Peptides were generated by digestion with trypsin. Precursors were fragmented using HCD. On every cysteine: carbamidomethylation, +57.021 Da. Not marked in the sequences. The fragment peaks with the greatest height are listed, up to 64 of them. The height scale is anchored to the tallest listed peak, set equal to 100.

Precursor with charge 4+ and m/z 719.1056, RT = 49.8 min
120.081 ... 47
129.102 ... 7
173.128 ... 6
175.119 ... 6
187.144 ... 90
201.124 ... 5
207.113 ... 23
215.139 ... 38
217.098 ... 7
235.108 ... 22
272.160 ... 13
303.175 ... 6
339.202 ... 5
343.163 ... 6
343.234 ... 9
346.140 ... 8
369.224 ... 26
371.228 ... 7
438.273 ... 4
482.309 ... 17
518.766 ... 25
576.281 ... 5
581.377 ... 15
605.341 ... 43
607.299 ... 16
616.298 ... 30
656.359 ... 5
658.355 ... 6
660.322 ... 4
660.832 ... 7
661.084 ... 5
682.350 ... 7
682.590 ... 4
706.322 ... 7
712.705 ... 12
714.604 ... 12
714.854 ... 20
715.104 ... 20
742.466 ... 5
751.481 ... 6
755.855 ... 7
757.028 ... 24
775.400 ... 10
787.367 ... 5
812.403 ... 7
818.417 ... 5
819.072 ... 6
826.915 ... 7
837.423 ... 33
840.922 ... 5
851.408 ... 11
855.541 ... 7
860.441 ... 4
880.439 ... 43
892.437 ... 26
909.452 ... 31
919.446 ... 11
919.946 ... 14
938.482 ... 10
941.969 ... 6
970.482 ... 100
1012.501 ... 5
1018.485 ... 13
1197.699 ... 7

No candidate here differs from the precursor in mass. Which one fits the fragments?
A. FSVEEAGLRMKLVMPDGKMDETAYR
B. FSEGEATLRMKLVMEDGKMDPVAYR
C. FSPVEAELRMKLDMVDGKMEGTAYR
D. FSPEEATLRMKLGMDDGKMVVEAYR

FSEGEATLRMKLVMEDGKMDPVAYR, labeled B. Matched b and y ions stand at 4 for A, 19 for B, 5 for C and 4 for D.

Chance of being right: 99%
Peak annotations: imm(F) 120.081, y1 175.119, int(TL-CO) 187.144, a2 207.113, int(TL) 215.139, b2-H2O 217.098, b2 235.108, y5++ 303.175, b3-H2O 346.140, y9++ 518.766, y10++ 576.281, y5 605.341, b12++ 682.350, y12++ 706.322, precursor-H2O++++ 714.604, precursor-NH3++++ 714.854, precursor-NH3++++ isotope 715.104, y13++ 755.855, b20+++ 757.028, y20+++ 775.400, y14++ 812.403, y21+++ 818.417, y22+++ 837.423, y7 851.408, y23+++ 880.439, y24+++ 909.452, b16++ 919.446, b16++ isotope 919.946, y16++ 941.969